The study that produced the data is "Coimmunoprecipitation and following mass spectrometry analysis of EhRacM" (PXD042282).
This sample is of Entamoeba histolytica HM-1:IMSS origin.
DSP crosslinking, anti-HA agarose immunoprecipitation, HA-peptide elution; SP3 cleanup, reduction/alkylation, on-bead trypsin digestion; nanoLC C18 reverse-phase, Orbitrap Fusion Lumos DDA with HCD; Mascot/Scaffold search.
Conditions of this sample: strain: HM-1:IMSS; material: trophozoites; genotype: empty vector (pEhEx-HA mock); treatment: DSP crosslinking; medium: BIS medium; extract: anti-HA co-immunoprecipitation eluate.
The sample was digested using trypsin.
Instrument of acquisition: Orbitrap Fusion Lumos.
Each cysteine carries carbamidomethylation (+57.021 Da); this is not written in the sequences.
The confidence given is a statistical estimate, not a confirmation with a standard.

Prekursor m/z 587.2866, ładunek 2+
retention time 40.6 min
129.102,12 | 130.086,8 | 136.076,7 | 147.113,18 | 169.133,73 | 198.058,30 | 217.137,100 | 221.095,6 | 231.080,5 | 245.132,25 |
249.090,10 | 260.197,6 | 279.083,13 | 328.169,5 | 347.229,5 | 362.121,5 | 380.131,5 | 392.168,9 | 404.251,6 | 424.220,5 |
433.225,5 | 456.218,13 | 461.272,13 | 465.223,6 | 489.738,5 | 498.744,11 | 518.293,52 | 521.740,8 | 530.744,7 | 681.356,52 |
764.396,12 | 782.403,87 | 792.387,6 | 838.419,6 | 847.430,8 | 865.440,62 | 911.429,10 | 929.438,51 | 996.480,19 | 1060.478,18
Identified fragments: 129.102 (y(1)-18) | 130.086 (y(1)-17) | 136.076 (Imm-Y) | 147.113 (y(1)) | 217.137 (a(2)) | 221.095 (internal M(ox)T-28) | 231.080 (internal M(ox)T-18) | 245.132 (b(2)) | 249.090 (internal M(ox)T) | 260.197 (y(2)) | 279.083 (internal MM(ox)) | 328.169 (b(3)-64) | 347.229 (y(3)) | 362.121 (internal MM(ox)T-18) | 380.131 (internal MM(ox)T) | 392.168 (b(3)) | 404.251 (y(4)) | 433.225 (y(9)-64^2) | 456.218 (y(9)-18^2) | 461.272 (y(5)) | 465.223 (y(9)^2) | 498.744 (y(10)-64^2) | 518.293 (y(6)) | 521.740 (y(10)-18^2) | 530.744 (y(10)^2) | 681.356 (y(7)) | 764.396 (y(8)-18) | 782.403 (y(8)) | 865.440 (y(9)-64) | 911.429 (y(9)-18) | 929.438 (y(9)) | 996.480 (y(10)-64) | 1060.478 (y(10))
Peptide call: IMM(ox)TYGGGSIK
Assignment confidence: almost certain, 99%
PTMs: oxidation on M3 | Molecular formula: C50H84N12O16S2 | Calculated monoisotopic mass: 1172.5570 Da | Mass error: +1.4 ppm | Backbone bonds with an ion: 10 of 10 | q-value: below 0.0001 | Precursor neutral mass: 1172.559 Da